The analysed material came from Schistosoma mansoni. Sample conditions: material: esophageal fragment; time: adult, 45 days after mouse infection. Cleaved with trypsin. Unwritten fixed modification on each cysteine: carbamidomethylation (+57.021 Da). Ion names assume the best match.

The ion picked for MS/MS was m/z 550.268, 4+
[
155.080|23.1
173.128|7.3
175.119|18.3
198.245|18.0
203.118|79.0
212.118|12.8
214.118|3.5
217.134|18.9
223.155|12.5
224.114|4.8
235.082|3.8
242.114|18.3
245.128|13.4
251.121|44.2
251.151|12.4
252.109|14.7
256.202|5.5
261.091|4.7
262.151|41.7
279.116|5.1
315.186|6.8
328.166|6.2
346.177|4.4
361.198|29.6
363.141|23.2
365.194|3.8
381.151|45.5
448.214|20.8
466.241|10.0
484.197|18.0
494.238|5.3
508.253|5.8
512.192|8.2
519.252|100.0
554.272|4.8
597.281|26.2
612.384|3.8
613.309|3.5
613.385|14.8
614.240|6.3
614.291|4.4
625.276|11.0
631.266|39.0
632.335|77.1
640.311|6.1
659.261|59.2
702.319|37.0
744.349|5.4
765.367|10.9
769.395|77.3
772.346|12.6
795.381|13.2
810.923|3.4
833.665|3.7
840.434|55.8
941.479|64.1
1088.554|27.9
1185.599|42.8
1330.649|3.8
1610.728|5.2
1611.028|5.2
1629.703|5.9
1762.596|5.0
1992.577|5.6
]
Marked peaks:
mz,ion
519.25,y5+
769.40,y7+
632.34,y6+
941.48,y9+
659.26,b5+
840.43,y8+
381.15,internal ENH
251.12,a2+
1185.60,y11+
262.15,y2+
631.27,a5+
1088.55,y10+
363.14,internal ENH-H2O
155.08,internal PG
448.21,y4+
217.13,internal PF-CO
242.11,internal PGS
175.12,y1+
252.11,internal NH
245.13,internal PF
772.35,b6+
223.16,internal HI-CO
251.15,internal HI
512.19,internal MENH
328.17,internal PFT-H2O
744.35,a6+
494.24,internal ENHI
279.12,b2+
554.27,internal PFTAH
224.11,internal NH-CO
261.09,internal ME
346.18,internal PFT
365.19,internal NHI
Peptide call: FMENHIPGSPFTAHIAGESR [99%]
Monoisotopic mass: 2197.0375 Da
Intensity explained: 71%
Backbone bonds with an ion: 13 of 19
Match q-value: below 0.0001
Neutral mass: 2197.043 Da